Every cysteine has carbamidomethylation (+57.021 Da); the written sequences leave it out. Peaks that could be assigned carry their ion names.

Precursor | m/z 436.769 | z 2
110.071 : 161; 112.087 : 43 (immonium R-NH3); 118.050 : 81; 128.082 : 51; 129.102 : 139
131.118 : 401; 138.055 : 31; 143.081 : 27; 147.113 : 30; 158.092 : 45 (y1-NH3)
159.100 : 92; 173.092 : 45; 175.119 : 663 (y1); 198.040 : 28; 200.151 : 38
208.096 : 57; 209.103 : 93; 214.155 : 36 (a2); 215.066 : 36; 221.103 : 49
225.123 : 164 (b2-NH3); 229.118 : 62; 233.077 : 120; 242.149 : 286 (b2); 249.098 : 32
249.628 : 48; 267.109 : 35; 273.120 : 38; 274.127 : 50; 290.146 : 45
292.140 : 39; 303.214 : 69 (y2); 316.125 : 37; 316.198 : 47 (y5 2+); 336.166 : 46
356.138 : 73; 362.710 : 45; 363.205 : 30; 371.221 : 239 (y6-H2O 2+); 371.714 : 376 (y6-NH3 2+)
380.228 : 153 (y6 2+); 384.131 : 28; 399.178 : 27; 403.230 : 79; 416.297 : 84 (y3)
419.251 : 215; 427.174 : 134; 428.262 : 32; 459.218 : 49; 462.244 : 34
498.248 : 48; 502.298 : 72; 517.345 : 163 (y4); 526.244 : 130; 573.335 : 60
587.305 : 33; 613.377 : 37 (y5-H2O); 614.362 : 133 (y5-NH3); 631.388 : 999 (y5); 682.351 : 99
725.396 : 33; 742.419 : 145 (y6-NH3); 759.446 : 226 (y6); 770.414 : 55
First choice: LQNTLKR
Assignment confidence: very high
Modified residues: none
Elemental formula: C37H69N13O11
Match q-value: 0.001

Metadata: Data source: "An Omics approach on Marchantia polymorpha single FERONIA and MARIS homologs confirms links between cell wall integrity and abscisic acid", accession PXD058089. The sample is from Marchantia polymorpha. Proteins were proteolysed with trypsin. MS2 spectra: HCD, acquired on Q Exactive Plus.